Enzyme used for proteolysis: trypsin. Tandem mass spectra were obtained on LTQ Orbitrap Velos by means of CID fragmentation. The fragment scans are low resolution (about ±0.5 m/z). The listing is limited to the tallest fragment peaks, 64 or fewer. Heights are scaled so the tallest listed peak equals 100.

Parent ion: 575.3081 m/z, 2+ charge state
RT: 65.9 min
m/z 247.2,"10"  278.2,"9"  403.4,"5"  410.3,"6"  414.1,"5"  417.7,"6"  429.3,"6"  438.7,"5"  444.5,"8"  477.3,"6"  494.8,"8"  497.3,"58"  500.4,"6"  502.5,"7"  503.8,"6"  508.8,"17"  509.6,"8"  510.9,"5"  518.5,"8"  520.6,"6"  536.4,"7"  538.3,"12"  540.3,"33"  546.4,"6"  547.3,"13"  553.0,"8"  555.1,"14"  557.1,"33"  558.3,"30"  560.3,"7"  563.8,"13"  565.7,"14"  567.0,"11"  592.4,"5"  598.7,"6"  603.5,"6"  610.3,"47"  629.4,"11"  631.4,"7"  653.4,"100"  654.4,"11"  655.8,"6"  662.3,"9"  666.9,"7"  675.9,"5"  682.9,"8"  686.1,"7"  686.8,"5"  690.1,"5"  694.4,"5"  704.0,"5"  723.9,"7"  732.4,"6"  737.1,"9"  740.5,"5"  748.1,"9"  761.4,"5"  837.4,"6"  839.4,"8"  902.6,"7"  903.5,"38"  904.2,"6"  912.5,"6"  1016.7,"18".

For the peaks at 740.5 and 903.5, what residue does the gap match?
Observed 163.0, residue mass 163.1, matched to tyrosine (Y).

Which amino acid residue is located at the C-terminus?
Aspartate, i.e. D.

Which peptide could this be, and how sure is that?
LAQNILSYLD - 0.99

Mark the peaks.
* 247.2 = y2
* 497.3 = y4
* 540.3 = b5
* 610.3 = y5
* 653.4 = b6
* 654.4 = b6 isotope
* 740.5 = b7
* 837.4 = y7
* 903.5 = b8

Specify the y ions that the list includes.
y2, y4, y5 and y7.